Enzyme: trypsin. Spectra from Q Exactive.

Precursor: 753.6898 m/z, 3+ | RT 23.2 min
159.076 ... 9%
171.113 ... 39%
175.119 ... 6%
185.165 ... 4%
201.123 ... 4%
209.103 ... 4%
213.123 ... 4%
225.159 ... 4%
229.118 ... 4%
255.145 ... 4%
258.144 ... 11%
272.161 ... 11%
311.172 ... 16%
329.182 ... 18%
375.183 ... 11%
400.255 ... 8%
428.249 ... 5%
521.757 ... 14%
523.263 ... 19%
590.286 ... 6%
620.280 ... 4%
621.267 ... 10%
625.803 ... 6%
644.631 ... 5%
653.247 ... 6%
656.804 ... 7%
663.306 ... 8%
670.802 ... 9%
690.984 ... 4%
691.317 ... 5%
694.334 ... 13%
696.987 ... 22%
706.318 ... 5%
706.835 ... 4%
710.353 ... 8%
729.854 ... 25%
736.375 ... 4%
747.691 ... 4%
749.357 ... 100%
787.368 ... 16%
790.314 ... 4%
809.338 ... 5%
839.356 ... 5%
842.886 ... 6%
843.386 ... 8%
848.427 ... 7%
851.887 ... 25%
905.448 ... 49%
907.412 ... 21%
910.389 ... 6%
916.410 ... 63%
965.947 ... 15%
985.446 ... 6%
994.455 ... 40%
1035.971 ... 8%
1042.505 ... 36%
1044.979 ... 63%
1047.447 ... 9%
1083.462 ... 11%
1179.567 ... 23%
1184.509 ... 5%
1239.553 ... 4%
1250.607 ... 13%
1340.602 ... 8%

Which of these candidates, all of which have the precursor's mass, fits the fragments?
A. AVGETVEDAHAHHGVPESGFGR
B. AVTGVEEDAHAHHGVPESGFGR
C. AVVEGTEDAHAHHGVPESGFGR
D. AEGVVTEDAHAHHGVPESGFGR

B. Match counts for b and y ions: 19 for A, 25 for B, 19 for C and 17 for D.

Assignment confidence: confident
Ion assignments: 175.12 = y1 +R, 523.26 = y5, 749.36 = y7 +PE, 375.18 = y7 2+, 848.43 = y8 +V, 905.45 = y9 +G, 1042.51 = y10 +H, 521.76 = y10 2+, 1179.57 = y11 +H, 590.29 = y11 2+, 1250.61 = y12 +A, 625.80 = y12 2+, 694.33 = y13 2+ +H, 729.85 = y14 2+ +A, 787.37 = y15 2+ +D, 851.89 = y16 2+ +E, 916.41 = y17 2+ +E, 965.95 = y18 2+ +V, 994.46 = y19 2+ +G, 663.31 = y19 3+, 1044.98 = y20 2+ +T, 696.99 = y20 3+, 171.11 = b2 +AV, 272.16 = b3 +T, 329.18 = b4 +G, 428.25 = b5 +V, 706.32 = b14 2+, 842.89 = y16-H2O 2+, 907.41 = y17-H2O 2+, 985.45 = y19-H2O 2+, 1035.97 = y20-H2O 2+, 311.17 = b4-H2O, 400.26 = a5, 747.69 = prec-H2O 3+, 159.08 = TG internal, 201.12 = VT internal, 209.10 = AH internal, 229.12 = VE internal, 258.14 = VTG internal, 843.39 = y16-H2O 2+ M+1